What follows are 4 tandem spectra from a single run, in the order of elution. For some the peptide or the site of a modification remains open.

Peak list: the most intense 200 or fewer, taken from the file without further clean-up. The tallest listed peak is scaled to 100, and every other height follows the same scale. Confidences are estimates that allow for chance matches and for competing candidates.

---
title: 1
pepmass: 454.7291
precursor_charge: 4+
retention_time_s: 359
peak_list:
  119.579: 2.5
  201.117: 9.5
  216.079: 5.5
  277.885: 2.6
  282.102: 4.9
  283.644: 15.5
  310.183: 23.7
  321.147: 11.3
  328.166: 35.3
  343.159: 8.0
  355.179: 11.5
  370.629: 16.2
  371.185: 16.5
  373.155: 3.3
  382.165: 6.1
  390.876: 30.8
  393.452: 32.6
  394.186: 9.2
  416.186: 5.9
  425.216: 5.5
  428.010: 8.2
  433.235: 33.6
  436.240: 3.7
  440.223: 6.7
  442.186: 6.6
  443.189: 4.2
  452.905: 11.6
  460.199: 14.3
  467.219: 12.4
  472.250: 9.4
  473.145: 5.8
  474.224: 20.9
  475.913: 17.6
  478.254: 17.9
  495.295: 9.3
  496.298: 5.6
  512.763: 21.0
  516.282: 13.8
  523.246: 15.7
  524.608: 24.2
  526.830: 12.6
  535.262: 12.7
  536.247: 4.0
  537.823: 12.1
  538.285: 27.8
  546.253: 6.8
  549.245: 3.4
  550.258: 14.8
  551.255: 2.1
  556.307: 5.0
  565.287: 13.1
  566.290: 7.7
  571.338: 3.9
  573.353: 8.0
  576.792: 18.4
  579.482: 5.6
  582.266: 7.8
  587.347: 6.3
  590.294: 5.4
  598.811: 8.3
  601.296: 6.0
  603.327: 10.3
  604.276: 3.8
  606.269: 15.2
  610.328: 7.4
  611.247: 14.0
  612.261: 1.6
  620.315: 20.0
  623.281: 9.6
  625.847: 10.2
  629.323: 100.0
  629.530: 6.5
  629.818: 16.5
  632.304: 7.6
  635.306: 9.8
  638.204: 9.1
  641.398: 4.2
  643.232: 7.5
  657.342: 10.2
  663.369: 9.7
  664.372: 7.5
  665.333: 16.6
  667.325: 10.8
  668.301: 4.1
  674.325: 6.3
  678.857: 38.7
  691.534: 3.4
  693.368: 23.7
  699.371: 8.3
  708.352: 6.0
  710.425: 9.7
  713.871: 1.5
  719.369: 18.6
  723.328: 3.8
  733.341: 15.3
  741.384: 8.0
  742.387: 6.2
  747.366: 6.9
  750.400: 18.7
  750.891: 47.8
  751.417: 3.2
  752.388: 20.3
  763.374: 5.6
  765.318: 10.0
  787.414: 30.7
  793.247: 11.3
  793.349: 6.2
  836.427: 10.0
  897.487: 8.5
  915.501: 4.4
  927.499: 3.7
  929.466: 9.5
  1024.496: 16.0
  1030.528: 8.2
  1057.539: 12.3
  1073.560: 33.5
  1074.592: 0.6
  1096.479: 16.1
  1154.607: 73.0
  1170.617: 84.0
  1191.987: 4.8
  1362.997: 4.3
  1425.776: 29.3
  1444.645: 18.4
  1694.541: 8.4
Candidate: EVSGSVSPGTKSEVHTSK (prob. 90%)
Monoisotopic mass: 1814.9010 Da
Order not fixed by the main ion series: E1-S3, G4-S5, G9-T10, K11-V14, H15-K18
Labelled peaks:
| m/z | ion |
|---|---|
| 472.250 | y4 |
| 915.501 | y8 |
| 1073.560 | y10 |
| 1170.617 | y11 |
| 390.876 | y11^3 |
| 629.323 | y12^2 |
| 678.857 | y13^2 |
| 452.905 | y13^3 |
| 750.891 | y15^2 |
| 460.199 | b5 |
| 897.487 | y8-H2O |
| 620.315 | y12-H2O^2 |
| 713.871 | y14-NH3^2 |
| 442.186 | b5-H2O |
| 550.258 | b12-NH3^2 |
| 343.159 | internal-SPGT |
| 425.216 | internal-VHTS |
| 443.189 | b5-H2O 13C |

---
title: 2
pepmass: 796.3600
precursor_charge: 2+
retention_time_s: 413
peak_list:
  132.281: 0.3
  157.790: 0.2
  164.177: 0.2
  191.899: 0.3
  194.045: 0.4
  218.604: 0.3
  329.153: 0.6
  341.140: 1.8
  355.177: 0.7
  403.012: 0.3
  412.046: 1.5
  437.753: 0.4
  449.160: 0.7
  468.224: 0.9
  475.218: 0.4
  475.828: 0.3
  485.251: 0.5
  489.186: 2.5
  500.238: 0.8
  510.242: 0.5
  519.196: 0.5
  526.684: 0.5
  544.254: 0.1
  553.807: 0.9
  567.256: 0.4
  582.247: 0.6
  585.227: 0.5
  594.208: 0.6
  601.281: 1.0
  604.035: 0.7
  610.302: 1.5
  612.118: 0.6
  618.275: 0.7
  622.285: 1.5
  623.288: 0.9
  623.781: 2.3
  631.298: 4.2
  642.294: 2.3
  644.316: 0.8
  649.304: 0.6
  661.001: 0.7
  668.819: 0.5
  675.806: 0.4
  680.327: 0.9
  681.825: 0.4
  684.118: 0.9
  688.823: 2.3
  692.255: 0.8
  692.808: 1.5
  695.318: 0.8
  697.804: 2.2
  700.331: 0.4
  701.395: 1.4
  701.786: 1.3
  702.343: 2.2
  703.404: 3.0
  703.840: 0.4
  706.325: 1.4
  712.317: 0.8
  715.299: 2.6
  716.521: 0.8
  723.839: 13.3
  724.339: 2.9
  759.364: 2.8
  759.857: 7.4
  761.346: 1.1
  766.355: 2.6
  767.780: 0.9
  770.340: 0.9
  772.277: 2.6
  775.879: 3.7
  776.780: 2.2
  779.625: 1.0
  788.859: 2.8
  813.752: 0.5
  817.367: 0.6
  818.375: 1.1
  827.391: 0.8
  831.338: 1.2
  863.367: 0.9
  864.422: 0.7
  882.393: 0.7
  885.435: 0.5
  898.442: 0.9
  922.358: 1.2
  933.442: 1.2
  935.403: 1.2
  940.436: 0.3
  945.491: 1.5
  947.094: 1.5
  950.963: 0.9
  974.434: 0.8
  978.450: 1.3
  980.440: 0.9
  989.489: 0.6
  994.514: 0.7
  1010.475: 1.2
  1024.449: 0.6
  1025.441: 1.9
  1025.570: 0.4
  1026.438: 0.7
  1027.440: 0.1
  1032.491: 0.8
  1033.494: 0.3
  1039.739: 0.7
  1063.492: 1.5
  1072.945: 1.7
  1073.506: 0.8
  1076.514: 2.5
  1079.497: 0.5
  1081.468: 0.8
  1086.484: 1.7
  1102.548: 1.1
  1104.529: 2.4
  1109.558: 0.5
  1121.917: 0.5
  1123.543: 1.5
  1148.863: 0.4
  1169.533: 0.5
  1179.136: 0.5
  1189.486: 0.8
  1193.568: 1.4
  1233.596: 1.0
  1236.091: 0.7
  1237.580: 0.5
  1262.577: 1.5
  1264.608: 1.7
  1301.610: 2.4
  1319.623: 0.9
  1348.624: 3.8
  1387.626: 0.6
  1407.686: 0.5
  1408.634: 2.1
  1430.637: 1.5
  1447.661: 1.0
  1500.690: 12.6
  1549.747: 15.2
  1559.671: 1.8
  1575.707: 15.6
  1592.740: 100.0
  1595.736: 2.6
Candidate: AEEAQKTESVANEGE (prob. 60%)
Labelled peaks:
| m/z | ion |
|---|---|
| 519.196 | y5 |
| 618.275 | y6 |
| 935.403 | y9 |
| 1063.492 | y10 |
| 1262.577 | y12 |
| 974.434 | b9 |
| 1073.506 | b10 |
| 1387.626 | b13 |

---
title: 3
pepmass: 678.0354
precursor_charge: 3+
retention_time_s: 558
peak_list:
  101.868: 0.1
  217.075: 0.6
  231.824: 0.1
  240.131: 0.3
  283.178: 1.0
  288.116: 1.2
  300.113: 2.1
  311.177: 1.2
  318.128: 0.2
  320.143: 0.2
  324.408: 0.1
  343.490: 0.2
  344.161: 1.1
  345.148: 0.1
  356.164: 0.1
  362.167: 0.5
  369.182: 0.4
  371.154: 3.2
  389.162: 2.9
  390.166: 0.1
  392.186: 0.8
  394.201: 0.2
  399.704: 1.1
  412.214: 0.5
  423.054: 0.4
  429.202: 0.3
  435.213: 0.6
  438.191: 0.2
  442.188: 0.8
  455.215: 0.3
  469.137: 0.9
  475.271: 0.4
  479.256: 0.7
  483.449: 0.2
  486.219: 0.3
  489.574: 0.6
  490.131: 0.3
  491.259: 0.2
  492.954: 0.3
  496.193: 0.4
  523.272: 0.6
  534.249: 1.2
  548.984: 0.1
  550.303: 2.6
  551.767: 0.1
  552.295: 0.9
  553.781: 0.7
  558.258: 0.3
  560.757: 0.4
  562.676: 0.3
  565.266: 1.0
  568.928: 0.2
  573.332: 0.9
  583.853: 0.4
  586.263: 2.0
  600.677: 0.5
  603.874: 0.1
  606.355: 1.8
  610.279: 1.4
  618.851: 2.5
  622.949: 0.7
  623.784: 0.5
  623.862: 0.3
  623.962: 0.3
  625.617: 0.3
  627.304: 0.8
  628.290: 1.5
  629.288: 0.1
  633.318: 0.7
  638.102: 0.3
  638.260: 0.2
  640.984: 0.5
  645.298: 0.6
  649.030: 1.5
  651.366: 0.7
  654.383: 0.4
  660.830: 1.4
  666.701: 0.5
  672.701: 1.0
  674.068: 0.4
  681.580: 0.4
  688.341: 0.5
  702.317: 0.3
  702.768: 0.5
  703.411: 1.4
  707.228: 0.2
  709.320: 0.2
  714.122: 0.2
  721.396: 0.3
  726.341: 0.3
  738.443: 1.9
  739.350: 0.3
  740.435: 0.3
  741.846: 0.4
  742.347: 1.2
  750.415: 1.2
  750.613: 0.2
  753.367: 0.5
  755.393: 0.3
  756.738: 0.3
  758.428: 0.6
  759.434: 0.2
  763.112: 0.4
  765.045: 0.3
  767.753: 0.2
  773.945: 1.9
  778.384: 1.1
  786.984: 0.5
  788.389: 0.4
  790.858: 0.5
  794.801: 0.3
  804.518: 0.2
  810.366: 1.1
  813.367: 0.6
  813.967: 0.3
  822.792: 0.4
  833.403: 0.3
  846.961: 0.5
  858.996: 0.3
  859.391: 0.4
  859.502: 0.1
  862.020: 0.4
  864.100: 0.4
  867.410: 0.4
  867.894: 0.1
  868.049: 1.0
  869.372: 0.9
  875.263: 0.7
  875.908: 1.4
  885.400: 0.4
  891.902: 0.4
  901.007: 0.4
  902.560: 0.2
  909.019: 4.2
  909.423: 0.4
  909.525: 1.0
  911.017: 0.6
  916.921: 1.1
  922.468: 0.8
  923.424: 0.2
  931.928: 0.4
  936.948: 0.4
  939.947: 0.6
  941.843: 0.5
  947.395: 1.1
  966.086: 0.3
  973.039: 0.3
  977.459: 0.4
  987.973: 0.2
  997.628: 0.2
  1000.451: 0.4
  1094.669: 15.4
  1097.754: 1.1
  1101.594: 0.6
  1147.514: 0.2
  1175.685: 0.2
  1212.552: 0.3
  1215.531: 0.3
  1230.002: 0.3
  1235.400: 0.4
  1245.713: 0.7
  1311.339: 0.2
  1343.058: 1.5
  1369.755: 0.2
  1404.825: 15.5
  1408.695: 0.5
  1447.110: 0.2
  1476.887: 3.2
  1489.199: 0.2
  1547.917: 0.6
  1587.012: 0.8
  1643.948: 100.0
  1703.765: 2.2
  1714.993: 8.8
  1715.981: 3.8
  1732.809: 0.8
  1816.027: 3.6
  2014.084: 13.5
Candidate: SETAPAAPAAAPPAEKTPVKK (prob. 85%)
Monoisotopic mass: 2031.1001 Da
Order not fixed by the main ion series: P12-K21
Labelled peaks:
| m/z | ion |
|---|---|
| 1094.669 | y10 |
| 654.383 | y13^2 |
| 1404.825 | y14 |
| 738.443 | y15^2 |
| 773.945 | y16^2 |
| 1643.948 | y17 |
| 1714.993 | y18 |
| 1816.027 | y19 |
| 973.039 | y20^2 |
| 649.030 | y20^3 |
| 318.128 | b3 |
| 389.162 | b4 |
| 486.219 | b5 |
| 628.290 | b7 |
| 867.410 | b10 |
| 813.967 | y17-NH3^2 |
| 371.154 | b4-H2O |
| 610.279 | b7-H2O |
| 778.384 | b9-H2O |
| 390.166 | b4 13C |
| 629.288 | b7 13C |

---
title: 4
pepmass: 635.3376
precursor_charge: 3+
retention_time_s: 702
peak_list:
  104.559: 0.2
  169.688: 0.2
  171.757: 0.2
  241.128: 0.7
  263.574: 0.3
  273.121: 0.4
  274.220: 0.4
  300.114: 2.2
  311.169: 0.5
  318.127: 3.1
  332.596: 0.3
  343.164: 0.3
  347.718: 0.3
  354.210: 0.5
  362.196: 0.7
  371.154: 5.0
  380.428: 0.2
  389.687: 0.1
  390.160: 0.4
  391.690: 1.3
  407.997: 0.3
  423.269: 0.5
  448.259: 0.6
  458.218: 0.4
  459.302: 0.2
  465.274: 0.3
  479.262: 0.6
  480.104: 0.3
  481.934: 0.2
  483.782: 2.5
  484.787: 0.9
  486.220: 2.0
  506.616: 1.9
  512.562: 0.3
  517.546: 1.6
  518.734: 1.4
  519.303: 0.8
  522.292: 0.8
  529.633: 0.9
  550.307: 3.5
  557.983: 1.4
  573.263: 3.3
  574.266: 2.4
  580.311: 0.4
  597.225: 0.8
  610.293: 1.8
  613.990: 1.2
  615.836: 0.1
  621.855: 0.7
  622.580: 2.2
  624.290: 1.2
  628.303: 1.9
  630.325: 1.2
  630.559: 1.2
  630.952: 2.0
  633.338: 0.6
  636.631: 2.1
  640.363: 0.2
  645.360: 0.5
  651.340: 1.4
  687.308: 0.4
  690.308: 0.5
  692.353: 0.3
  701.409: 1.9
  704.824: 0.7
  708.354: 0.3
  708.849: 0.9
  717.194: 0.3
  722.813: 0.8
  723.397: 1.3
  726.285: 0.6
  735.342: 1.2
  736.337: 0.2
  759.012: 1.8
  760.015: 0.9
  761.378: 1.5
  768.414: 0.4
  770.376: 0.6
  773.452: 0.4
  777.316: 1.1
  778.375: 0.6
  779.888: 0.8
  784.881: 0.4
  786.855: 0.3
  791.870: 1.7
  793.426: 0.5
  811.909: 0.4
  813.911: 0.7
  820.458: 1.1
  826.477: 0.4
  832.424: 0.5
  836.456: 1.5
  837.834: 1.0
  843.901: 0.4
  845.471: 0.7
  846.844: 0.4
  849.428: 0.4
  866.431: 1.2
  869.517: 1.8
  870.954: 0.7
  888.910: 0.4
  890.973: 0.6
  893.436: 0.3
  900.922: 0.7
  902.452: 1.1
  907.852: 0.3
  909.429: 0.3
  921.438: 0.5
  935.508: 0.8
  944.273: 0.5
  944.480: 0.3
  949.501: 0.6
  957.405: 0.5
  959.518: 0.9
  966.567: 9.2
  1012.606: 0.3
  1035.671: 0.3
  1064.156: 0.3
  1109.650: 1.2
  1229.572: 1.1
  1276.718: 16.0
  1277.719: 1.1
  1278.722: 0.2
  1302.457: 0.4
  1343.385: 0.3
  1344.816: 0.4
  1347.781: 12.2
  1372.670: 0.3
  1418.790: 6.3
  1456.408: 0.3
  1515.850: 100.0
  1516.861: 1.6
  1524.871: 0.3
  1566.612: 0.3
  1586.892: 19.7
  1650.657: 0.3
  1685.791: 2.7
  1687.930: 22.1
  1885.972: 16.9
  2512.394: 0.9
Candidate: SETAPAAPAAAPPAEKTPVK (prob. 90%)
Monoisotopic mass: 1903.0051 Da
Order not fixed by the main ion series: S1-E2, P8-A10, P13-A14, E15-K20
Labelled peaks:
| m/z | ion |
|---|---|
| 701.409 | y6 |
| 869.517 | y8 |
| 966.567 | y9 |
| 483.782 | y9^2 |
| 519.303 | y10^2 |
| 1276.718 | y13 |
| 1347.781 | y14 |
| 1418.790 | y15 |
| 1515.850 | y16 |
| 1586.892 | y17 |
| 529.633 | y17^3 |
| 1687.930 | y18 |
| 318.127 | b3 |
| 486.220 | b5 |
| 628.303 | b7 |
| 300.114 | b3-H2O |
| 371.154 | b4-H2O |
| 610.293 | b7-H2O |
| 778.375 | b9-H2O |
| 870.954 | b19-NH3^2 |
| 311.169 | internal-APAA |
| 479.262 | internal-PAAPAA |
| 1277.719 | y13 13C |
| 1278.722 | y13 13C2 |
| 1516.861 | y16 13C |

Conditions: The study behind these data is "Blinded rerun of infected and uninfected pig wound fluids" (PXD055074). The sample was sourced from Sus scrofa domesticus. Sample conditions: material: wound fluid from dressing; time: 24 hours post infection (day 1); extract: endogenous peptides (30 kDa filtrate). The peptides come from proteins digested with trypsin. The instrument in this experiment was timsTOF HT.